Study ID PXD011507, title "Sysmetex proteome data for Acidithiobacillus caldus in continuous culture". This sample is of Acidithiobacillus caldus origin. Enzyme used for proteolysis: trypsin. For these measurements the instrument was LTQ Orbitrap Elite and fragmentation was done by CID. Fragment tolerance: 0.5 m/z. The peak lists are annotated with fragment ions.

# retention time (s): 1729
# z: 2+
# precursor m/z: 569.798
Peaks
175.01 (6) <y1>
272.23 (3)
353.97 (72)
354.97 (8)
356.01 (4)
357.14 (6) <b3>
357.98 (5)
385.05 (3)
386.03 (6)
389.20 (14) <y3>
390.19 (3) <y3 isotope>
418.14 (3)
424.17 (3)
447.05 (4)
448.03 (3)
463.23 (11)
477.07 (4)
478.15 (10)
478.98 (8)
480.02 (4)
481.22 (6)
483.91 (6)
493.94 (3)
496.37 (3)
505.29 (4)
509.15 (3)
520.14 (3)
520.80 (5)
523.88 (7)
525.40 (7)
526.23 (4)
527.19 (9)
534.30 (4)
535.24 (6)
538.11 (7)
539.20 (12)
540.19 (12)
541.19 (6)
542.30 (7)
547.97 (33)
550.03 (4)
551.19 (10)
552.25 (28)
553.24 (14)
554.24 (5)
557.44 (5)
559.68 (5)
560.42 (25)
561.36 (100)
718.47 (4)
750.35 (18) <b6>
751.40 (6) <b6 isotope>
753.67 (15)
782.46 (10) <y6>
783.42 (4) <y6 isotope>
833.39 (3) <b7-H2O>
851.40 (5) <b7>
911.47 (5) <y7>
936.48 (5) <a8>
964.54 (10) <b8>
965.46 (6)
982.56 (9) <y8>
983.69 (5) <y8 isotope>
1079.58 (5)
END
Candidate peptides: {"RAEYTETLR": "99%"}
Molecular formula: C48H79N15O17
Calculated monoisotopic mass: 1137.5778 Da
Intensity explained: 17%
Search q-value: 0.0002
Observed mass: 1137.581 Da